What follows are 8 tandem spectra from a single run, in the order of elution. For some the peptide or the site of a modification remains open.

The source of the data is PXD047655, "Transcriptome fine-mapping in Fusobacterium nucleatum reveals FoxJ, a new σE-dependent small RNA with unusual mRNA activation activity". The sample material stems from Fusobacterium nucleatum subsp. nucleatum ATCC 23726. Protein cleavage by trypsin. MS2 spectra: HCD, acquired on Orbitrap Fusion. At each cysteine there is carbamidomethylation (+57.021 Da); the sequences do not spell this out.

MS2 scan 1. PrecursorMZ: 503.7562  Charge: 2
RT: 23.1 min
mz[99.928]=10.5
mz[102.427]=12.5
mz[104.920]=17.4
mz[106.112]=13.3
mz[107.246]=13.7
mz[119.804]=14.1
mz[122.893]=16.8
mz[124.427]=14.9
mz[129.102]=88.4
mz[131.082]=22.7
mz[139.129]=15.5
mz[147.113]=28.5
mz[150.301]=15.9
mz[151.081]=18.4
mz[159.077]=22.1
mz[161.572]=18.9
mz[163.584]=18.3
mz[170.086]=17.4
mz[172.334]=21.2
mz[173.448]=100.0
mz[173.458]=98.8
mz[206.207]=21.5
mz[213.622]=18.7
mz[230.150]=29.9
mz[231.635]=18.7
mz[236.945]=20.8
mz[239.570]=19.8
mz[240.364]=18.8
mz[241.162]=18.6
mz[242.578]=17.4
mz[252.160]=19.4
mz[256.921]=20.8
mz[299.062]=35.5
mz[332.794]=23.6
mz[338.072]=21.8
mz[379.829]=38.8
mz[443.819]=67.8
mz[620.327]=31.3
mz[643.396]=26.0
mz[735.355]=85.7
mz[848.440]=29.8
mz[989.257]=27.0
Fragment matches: [(147.113, "y1"), (620.327, "y5"), (735.355, "y6"), (848.440, "y7"), (159.077, "b2"), (129.102, "y1-H2O"), (131.082, "a2")]
First choice: GTLDDETKK (80%)

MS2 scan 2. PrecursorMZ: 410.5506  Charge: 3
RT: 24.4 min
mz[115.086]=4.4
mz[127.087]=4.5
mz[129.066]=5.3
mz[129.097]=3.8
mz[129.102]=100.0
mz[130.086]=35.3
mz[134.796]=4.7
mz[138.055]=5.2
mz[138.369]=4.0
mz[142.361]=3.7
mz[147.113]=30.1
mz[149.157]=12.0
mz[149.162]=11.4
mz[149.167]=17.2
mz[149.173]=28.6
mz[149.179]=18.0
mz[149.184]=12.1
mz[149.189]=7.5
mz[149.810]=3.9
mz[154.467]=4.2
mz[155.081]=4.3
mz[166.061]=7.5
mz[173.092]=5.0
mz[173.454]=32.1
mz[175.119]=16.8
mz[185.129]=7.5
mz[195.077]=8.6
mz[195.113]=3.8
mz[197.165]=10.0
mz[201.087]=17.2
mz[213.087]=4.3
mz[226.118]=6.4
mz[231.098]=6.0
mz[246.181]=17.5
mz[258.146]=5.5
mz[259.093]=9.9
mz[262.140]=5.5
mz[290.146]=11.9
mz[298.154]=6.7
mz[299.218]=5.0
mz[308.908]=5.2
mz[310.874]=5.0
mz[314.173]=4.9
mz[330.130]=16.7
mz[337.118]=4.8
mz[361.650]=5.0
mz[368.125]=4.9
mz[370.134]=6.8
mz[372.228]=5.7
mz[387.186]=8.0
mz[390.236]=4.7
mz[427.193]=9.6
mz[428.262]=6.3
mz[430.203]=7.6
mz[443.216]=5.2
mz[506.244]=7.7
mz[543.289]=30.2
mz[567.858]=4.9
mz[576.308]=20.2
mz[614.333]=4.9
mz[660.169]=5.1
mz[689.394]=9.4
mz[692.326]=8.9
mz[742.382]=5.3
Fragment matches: no assignments
First choice: unassigned

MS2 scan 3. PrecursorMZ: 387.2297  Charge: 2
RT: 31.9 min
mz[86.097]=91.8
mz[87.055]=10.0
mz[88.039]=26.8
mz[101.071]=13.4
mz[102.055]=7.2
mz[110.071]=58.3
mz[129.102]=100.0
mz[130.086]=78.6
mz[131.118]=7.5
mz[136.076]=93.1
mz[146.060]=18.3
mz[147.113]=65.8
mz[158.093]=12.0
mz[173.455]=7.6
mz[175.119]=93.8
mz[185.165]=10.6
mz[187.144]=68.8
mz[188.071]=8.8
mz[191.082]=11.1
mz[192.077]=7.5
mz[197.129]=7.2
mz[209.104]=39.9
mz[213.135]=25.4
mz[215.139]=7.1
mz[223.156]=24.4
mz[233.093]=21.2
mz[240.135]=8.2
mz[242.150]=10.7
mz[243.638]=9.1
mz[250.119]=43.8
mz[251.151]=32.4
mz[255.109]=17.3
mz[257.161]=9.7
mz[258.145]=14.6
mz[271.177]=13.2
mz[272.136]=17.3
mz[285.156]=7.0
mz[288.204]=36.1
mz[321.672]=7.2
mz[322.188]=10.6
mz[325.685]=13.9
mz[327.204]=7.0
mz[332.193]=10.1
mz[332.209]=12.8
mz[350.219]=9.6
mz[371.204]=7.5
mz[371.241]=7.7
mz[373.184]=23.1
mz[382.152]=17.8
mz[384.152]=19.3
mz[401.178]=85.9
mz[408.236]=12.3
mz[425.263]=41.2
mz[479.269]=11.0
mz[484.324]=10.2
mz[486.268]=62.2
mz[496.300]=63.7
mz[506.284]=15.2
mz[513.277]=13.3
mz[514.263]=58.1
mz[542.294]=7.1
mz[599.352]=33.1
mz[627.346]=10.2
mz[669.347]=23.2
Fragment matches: no assignments
First choice: no peptide assigned

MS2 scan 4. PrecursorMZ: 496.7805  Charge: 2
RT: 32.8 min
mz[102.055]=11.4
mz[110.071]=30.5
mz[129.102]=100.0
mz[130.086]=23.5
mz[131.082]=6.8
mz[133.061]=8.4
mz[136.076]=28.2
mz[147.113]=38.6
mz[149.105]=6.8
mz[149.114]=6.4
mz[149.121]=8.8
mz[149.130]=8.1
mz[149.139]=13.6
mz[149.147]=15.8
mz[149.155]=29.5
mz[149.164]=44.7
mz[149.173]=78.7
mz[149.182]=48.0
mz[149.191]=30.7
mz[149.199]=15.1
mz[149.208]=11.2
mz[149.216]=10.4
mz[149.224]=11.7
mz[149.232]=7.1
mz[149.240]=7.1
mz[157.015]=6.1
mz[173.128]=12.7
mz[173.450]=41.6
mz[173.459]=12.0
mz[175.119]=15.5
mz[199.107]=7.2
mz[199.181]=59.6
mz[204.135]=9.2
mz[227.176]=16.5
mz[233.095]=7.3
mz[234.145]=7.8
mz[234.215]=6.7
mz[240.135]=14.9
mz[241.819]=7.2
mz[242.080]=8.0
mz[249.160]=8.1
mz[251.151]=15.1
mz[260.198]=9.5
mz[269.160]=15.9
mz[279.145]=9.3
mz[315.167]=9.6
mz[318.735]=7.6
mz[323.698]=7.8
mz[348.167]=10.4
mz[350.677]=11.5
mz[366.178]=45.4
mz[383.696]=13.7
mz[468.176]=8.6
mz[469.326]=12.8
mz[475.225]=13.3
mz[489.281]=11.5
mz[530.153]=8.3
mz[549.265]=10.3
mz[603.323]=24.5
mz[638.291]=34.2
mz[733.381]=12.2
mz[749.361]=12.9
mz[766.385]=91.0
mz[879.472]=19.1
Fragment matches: [(147.113, "y1"), (489.281, "y4"), (603.323, "y5"), (766.385, "y6"), (383.696, "y6²⁺"), (879.472, "y7"), (227.176, "b2"), (129.102, "y1-H2O"), (130.086, "y1-NH3"), (749.361, "y6-NH3"), (199.181, "a2"), (102.055, "Imm-E"), (136.076, "Imm-Y")]
First choice: IIYNEGRK (90%)
Modified residues: none
Monoisotopic mass: 991.5451 Da
Error: +1.4 ppm
Share of listed intensity explained: 36%
Bonds covered: 5 of 7

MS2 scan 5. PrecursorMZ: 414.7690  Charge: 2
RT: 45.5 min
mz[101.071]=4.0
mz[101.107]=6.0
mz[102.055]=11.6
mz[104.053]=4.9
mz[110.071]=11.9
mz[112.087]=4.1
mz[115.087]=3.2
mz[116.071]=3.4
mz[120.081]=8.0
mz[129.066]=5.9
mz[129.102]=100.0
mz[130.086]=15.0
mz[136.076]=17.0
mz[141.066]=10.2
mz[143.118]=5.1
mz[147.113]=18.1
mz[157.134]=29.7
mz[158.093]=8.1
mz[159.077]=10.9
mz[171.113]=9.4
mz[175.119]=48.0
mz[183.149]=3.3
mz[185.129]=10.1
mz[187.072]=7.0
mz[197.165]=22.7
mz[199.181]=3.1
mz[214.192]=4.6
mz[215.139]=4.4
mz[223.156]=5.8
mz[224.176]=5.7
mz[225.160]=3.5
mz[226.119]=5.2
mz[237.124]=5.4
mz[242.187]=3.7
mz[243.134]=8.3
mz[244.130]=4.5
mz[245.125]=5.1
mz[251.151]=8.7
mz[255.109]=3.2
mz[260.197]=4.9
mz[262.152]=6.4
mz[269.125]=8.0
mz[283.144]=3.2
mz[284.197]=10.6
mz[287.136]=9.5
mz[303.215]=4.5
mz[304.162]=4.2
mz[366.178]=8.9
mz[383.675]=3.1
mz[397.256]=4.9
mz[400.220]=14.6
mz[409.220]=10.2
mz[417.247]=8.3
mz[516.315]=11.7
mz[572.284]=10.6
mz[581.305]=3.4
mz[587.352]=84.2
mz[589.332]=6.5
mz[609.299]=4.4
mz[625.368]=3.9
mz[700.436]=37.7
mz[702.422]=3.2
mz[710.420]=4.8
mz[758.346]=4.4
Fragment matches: [(175.119, "y1"), (304.162, "y2"), (417.247, "y3"), (516.315, "y4"), (587.352, "y5"), (700.436, "y6"), (242.187, "b2"), (158.093, "y1-NH3"), (287.136, "y2-NH3"), (400.220, "y3-NH3"), (224.176, "b2-H2O"), (225.160, "b2-NH3"), (101.107, "a1"), (214.192, "a2"), (284.197, "int(IAV)"), (102.055, "Imm-E"), (112.087, "Imm-R-NH3")]
First choice: KIAVLER (95%)
Modified residues: none
Monoisotopic mass: 827.5229 Da
Error: +0.7 ppm
Share of listed intensity explained: 38%
Bonds covered: 6 of 6

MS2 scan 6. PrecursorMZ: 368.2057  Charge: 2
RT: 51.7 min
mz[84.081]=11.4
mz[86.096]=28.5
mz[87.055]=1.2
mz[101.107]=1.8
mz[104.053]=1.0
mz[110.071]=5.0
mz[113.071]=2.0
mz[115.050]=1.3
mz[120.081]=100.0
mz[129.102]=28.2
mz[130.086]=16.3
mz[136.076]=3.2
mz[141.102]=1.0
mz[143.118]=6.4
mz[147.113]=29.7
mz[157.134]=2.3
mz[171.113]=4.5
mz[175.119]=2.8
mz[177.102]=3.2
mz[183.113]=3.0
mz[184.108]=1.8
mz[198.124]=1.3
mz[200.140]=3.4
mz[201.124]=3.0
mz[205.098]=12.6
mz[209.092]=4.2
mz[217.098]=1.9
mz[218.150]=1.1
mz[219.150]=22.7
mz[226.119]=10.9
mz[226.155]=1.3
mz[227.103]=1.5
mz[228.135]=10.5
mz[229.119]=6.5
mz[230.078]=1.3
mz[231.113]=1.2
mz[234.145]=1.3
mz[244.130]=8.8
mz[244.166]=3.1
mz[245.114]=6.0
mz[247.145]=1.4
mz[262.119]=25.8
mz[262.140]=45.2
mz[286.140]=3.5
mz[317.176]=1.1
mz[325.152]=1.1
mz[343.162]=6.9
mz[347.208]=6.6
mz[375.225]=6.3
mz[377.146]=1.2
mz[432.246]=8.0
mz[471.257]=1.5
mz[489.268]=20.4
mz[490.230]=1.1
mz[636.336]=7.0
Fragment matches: [(147.113, "y1"), (262.140, "y2"), (375.225, "y3"), (432.246, "y4"), (489.268, "y5"), (636.336, "y6"), (247.145, "b2"), (129.102, "y1-H2O"), (130.086, "y1-NH3"), (244.130, "y2-H2O"), (245.114, "y2-NH3"), (471.257, "y5-H2O"), (219.150, "a2"), (87.055, "int(GG-CO)"), (115.050, "int(GG)"), (143.118, "int(GL-CO)"), (171.113, "int(GL)"), (177.102, "int(FG-CO)"), (201.124, "int(LD-CO)"), (205.098, "int(FG)"), (228.135, "int(GGL)"), (229.119, "int(LD)"), (262.119, "int(FGG)"), (286.140, "int(GLD)"), (343.162, "int(GGLD)"), (84.081, "Imm-K-NH3"), (86.096, "Imm-L/I"), (101.107, "Imm-K"), (120.081, "Imm-F")]
First choice: VFGGLDK (95%)
Modified residues: none
Monoisotopic mass: 734.3963 Da
Error: +0.8 ppm
Share of listed intensity explained: 87%
Bonds covered: 6 of 6

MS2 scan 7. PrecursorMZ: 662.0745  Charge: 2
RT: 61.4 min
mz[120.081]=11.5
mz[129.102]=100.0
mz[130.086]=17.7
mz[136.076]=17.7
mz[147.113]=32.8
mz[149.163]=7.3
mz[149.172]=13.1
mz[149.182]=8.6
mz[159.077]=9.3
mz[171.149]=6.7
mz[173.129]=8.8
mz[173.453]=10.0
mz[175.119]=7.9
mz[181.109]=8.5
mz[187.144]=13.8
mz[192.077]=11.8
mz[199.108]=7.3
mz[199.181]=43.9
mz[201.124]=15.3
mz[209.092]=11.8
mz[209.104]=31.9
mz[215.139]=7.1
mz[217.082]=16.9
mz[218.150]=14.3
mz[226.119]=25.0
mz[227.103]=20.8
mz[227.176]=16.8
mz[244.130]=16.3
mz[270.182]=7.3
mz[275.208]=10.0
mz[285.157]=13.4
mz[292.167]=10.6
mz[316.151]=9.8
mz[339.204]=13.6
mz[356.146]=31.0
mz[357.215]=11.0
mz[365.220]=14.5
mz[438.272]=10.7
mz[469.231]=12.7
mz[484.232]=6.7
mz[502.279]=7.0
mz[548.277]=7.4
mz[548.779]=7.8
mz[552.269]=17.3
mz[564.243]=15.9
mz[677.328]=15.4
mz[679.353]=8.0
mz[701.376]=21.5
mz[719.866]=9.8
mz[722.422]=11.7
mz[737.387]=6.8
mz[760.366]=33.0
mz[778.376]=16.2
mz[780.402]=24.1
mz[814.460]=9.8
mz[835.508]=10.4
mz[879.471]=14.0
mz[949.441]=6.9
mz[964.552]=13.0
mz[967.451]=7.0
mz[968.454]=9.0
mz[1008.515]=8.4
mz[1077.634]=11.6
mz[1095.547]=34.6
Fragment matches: no assignments
First choice: unassigned
Seems to contain ions of: LLSEVTFRNDK (2+, m/z 661.36): y1 147.113, b2 227.176, y5 679.353, y6 780.402, y7 879.471, y8 1008.515, y9 1095.547

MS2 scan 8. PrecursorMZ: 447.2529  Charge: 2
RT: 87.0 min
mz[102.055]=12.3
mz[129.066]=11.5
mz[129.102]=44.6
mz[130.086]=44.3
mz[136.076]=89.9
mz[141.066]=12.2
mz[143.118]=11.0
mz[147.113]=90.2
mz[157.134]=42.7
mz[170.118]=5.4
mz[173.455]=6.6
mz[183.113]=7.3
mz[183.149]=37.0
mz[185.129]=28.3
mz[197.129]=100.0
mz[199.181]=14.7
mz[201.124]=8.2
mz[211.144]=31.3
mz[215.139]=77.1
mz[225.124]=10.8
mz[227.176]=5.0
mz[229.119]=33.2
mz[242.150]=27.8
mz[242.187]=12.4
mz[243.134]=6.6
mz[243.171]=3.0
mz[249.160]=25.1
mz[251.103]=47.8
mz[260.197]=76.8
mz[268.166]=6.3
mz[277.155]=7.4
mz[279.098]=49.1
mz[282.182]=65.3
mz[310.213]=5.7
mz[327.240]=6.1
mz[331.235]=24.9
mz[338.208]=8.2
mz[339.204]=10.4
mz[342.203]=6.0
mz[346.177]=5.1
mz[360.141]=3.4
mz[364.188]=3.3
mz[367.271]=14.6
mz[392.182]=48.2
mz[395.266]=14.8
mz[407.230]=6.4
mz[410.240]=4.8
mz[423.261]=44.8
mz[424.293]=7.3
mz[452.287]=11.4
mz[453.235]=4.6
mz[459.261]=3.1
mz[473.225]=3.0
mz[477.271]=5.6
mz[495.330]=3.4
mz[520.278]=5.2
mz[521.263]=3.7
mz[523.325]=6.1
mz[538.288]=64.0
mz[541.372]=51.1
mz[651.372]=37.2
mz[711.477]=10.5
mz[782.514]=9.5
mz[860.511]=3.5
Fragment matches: [(147.113, "y1"), (260.197, "y2"), (423.261, "y3"), (538.288, "y4"), (651.372, "y5"), (243.134, "b2"), (129.102, "y1-H2O"), (130.086, "y1-NH3"), (242.187, "y2-H2O"), (243.171, "y2-NH3"), (520.278, "y4-H2O"), (521.263, "y4-NH3"), (225.124, "b2-H2O"), (338.208, "b3-H2O"), (453.235, "b4-H2O"), (102.055, "a1"), (215.139, "a2"), (342.203, "int(LLD)"), (392.182, "int(LDY)"), (136.076, "Imm-Y")]
First choice: ELLDYLK (45%); or EIIDYIK (45%)